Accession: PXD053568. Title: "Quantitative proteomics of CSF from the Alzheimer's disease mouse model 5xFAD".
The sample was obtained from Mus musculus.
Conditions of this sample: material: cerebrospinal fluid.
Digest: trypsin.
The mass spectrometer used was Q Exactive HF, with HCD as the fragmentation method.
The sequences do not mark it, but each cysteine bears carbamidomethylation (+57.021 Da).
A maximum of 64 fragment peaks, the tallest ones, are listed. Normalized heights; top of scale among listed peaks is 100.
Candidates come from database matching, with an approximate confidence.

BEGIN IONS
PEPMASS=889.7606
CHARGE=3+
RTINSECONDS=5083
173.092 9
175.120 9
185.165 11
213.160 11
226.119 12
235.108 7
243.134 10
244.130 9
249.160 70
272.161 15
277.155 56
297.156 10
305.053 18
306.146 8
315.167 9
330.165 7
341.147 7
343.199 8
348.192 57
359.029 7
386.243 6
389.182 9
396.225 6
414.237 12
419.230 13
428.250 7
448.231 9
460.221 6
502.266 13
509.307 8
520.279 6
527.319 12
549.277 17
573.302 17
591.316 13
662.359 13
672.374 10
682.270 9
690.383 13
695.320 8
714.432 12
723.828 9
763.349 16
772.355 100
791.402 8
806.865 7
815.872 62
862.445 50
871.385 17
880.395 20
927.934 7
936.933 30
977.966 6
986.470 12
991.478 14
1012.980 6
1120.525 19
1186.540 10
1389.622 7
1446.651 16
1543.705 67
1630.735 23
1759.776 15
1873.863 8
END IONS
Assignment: unassigned
Neutral mass: 2666.260 Da